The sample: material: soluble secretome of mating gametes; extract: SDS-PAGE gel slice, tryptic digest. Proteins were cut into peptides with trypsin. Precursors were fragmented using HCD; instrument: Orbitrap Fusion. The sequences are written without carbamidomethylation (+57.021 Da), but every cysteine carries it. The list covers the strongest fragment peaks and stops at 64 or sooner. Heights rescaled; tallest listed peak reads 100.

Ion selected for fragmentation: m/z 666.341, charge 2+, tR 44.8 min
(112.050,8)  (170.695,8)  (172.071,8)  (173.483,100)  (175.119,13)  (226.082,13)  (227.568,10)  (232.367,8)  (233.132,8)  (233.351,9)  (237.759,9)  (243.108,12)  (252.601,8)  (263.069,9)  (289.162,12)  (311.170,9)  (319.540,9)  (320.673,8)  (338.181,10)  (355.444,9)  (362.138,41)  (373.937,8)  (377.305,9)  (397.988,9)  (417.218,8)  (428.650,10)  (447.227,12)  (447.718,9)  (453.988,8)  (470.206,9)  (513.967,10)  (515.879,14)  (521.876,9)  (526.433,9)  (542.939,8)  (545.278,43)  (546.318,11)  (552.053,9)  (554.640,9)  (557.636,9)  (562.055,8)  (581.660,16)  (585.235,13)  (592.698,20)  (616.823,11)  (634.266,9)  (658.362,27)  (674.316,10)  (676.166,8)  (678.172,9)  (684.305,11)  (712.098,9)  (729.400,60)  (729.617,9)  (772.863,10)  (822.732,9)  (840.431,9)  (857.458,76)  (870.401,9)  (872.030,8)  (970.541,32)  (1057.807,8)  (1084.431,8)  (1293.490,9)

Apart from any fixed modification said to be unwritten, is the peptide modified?
Yes. What should be reported: oxidation on M3.

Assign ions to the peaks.
175.119 [y1] | 289.162 [y2] | 417.218 [y3] | 545.278 [y4] | 658.362 [y5] | 729.400 [y6] | 857.458 [y7] | 970.541 [y8] | 362.138 [b3] | 674.316 [b6] | 840.431 [y7-NH3]

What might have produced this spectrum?
1. VDM(+15.99)IQAIQQNR [secure, 99%]

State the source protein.
RRM domain-containing protein (CHLRE_14g628100v5, A0A2K3CYH8), residues 199 to 209.